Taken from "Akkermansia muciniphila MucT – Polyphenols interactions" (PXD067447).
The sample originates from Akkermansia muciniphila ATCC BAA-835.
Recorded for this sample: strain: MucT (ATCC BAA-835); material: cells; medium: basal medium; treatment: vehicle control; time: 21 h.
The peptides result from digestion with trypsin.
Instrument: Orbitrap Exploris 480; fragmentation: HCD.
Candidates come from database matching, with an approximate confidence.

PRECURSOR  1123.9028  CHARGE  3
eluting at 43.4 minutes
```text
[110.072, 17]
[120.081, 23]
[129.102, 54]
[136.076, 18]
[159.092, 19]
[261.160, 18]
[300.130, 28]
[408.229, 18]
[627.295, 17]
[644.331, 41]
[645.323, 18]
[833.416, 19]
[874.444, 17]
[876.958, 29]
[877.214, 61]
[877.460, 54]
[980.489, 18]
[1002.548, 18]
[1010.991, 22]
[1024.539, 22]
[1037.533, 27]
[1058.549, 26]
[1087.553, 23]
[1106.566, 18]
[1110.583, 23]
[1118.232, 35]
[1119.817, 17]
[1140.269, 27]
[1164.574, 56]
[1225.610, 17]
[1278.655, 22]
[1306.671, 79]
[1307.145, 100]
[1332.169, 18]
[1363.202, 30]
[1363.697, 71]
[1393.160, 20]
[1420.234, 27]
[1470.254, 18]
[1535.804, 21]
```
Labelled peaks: {"y6": 645.32, "y11": 1087.55, "y20²⁺": 1058.55, "y22²⁺ +PD": 1164.57, "y25²⁺ +GNL": 1306.67, "y28²⁺ +TLL": 1470.25, "y29²⁺ +M": 1535.80, "b4": 300.13, "b27²⁺": 1363.20, "b7-H2O": 627.30, "b11-H2O": 1024.54, "b24-H2O²⁺": 1225.61, "parent-NH3³⁺": 1118.23, "Imm-H": 110.07, "Imm-F": 120.08, "b27²⁺ 13C": 1363.70}
Plausible peptides:
- NGGAMTLLGNLPDHMTVFLGDKANGSLEINGGR, probability 0.60